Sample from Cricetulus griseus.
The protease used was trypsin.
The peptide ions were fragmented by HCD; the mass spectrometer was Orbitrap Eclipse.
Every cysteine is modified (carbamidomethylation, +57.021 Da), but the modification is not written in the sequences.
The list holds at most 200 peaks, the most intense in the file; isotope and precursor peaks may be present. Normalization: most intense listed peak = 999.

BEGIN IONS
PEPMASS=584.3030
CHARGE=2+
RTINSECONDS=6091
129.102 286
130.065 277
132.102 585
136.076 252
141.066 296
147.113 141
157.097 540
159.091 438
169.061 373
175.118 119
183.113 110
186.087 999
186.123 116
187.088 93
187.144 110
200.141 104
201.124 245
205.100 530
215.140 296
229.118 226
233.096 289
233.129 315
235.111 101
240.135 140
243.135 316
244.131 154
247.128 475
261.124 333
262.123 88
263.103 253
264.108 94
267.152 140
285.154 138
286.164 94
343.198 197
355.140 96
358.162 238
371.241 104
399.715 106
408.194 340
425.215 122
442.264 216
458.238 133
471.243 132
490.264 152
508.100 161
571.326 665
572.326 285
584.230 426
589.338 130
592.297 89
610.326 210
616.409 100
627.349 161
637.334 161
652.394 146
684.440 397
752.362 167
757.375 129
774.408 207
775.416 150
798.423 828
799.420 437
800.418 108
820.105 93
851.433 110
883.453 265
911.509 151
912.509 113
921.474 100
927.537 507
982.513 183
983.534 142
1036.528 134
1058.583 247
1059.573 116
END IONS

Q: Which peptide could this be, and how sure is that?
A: {"ANVDKVFFDL": "99%"}

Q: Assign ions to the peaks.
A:
132.102 y1
169.061 b2-NH3
186.087 b2
229.118 y2-H2O
247.128 y2
285.154 b3
343.198 internal VDK
442.264 internal VDKV
490.264 internal DKVF
610.326 b6-NH3
627.349 b6
757.375 b7-NH3
774.408 b7
775.416 b7 M+1
883.453 y7
921.474 b8
982.513 y8
1036.528 b9